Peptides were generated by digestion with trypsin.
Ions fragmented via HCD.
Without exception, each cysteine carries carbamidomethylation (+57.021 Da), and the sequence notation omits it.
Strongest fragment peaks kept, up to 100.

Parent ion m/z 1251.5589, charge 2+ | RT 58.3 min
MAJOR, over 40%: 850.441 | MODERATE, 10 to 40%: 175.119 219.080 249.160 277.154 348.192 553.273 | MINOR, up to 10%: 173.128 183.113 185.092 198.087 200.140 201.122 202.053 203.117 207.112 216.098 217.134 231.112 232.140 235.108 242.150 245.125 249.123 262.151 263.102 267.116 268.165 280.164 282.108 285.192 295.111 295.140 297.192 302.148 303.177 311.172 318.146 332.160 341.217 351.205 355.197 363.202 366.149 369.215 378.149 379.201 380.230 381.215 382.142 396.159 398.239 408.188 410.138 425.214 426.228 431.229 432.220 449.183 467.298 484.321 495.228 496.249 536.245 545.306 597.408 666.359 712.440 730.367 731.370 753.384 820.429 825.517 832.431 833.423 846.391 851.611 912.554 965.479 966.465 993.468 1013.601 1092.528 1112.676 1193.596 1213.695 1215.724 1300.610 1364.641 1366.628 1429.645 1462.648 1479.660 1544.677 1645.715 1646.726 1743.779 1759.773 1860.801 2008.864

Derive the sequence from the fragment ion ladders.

The precursor appears at m/z 1251.5589 with charge 2+; its neutral mass is 2501.103 Da.

Here is the y series, read from the C-terminus and starting from water plus a proton (19.018):
y1 175.119: +156.101 = R
y2 262.151: +87.032 = S
y3 425.214: +163.063 = Y
y4 496.249: +71.035 = A
y5 553.273: +57.024 = G
y6 666.359: +113.086 = L/I
y7 753.384: +87.025 = S
y8 850.441: +97.057 = P
y9 965.479: +115.038 = D
y? 1300.610: +335.131 = a gap that this step does not resolve
y? 1429.645: +129.035 = E
y? 1544.677: +115.032 = D
y? 1645.715: +101.038 = T
y? 1759.773: +114.058 = N
y? 1860.801: +101.028 = T
Final y -> MH+: 641.31 = a gap that this step does not resolve

b ions in order from the N-terminus, measured from a proton (1.007):
b2 277.154: +276.147 = a gap, perhaps L/I + Y
b3 348.192: +71.038 = A
b4 495.228: +147.036 = M(+15.99)

Across the two ladders, b 495.228 to the complement of y 1860.801: 147.09 = F

Partial sequence: {276.147}AM[Oxidation]FTNTDE{335.131}DPSLGAYSR. L stands for leucine or isoleucine, which have the same mass.

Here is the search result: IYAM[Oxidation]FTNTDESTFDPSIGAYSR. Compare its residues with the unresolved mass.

IY weighs 276.147, for the gap of 276.147.
STF weighs 335.148, for the gap of 335.131.
Peptide mass: 2501.106 Da (calculated).

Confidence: 0.99
Peak assignments:
  173.13 int SI-CO
  175.12 y1
  183.11 int SI-H2O
  185.09 int PS
  198.09 int TN-H2O
  201.12 int SI
  207.11 int YA-CO
  216.10 int TN
  219.08 int AM[Oxidation]
  231.11 int FT-H2O
  235.11 int YA
  242.15 int IGA
  245.13 y2-NH3
  249.12 int FT
  249.16 a2
  262.15 y2
  263.10 int FD
  267.12 int M[Oxidation]F-CO
  277.15 b2
  295.11 int M[Oxidation]F
  348.19 b3
  355.20 int PSIG
  366.15 int AM[Oxidation]F
  378.15 int M[Oxidation]FT-H2O
  382.14 int YAM[Oxidation]
  396.16 int M[Oxidation]FT
  408.19 y3-NH3
  425.21 y3
  431.23 b4-CH4SO
  495.23 b4
  496.25 y4
  536.25 y5-NH3
  553.27 y5
  666.36 y6
  753.38 y7
  832.43 y8-H2O
  833.42 y8-NH3
  850.44 y8
  965.48 y9
  1300.61 y12
  1429.65 y13
  1544.68 y14
  1645.72 y15
  1646.73 y15+i
  1759.77 y16
  1860.80 y17